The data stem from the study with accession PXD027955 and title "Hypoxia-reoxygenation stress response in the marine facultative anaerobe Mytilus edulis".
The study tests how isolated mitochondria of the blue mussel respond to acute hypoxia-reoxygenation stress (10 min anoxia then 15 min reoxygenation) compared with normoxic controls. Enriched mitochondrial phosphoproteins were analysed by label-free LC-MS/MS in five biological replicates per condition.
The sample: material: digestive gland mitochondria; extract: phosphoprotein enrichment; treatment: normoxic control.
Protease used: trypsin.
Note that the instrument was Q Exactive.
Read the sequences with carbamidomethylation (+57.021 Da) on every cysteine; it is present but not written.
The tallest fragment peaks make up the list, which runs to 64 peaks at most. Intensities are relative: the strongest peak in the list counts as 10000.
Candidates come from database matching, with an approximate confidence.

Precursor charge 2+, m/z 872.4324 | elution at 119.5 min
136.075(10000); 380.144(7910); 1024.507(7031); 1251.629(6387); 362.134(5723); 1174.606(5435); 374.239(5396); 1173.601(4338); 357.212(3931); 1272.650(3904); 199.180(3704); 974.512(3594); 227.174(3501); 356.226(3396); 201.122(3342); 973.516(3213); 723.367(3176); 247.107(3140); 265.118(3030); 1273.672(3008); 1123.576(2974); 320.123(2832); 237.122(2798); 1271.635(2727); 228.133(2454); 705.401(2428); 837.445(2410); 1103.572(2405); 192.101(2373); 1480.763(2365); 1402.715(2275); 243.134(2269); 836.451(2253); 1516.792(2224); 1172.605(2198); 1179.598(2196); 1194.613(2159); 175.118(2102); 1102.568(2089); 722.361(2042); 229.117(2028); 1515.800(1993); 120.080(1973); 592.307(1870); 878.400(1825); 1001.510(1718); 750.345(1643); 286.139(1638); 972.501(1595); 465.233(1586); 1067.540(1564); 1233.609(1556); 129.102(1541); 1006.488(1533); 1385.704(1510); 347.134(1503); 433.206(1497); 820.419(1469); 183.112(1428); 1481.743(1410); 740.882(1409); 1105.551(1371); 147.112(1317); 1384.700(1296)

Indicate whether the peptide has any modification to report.
Yes. To report: dioxidation on W12.

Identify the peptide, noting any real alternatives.
YTDIGAVGFDLW(+31.99)QVK
Estimated probability: 90%
Other contenders: none close

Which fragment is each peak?
120.080 → imm F
129.102 → y1-H2O
136.075 → imm Y
147.112 → y1
201.122 → internal DI-CO
228.133 → internal QV
229.117 → internal DI
237.122 → a2
247.107 → b2-H2O
265.118 → b2
286.139 → internal DIG
320.123 → internal GFD
347.134 → internal W(+31.99)Q
356.226 → y3-H2O
357.212 → y3-NH3
362.134 → b3-H2O
374.239 → y3
380.144 → b3
433.206 → internal GFDL
592.307 → y4
820.419 → y6
1006.488 → y8-H2O
1024.507 → y8
1123.576 → y9
1194.613 → y10
1251.629 → y11

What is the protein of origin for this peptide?
Calreticulin (MEDL_18512, A0A8S3R7D4), residues 308 to 322.